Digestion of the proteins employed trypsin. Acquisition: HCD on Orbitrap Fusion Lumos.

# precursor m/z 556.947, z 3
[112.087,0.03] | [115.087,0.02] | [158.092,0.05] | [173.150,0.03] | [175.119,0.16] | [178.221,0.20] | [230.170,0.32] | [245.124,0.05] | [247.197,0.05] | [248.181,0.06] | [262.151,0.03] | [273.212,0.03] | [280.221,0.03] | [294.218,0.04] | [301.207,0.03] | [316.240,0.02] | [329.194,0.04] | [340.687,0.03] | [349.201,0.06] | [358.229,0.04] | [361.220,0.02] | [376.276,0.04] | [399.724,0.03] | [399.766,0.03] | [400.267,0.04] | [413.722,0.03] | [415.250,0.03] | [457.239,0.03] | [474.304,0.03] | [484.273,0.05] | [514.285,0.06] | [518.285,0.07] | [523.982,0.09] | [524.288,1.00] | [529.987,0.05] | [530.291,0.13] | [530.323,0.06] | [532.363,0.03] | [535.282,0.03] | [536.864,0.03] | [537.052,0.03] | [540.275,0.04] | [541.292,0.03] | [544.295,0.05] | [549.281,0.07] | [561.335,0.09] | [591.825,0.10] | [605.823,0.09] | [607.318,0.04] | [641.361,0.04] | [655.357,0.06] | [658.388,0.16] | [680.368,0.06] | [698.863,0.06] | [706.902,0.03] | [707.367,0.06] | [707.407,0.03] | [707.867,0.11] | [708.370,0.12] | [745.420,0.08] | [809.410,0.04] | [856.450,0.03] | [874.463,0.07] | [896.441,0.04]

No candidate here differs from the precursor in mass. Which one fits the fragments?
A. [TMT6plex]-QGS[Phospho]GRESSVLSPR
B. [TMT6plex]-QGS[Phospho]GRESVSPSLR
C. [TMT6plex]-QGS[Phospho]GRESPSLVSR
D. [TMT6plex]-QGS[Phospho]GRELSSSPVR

C, peptide [TMT6plex]-QGS[Phospho]GRESPSLVSR. b and y ions that find a matching peak: 7 for A, 7 for B, 11 for C and 6 for D.

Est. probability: 99%
Identified fragments: 112.087 [Imm-R-NH3] | 158.092 [y1-NH3] | 175.119 [y1] | 230.170 [intact tag] | 245.124 [y2-NH3] | 262.151 [y2] | 349.201 [b5-H3PO4 2+] | 358.229 [b1] | 361.220 [y3] | 413.722 [b6-H3PO4 2+] | 415.250 [b2] | 457.239 [b7-H3PO4 2+] | 474.304 [y4] | 484.273 [b3-H3PO4] | 524.288 [precursor-H3PO4 3+] | 541.292 [b4-H3PO4] | 544.295 [y10 2+] | 549.281 [b9-H3PO4 2+] | 561.335 [y5] | 605.823 [b10-H3PO4 2+] | 607.318 [y12-H3PO4 2+] | 641.361 [y6-NH3] | 655.357 [b11-H3PO4 2+] | 658.388 [y6] | 745.420 [y7] | 856.450 [y8-H2O] | 874.463 [y8]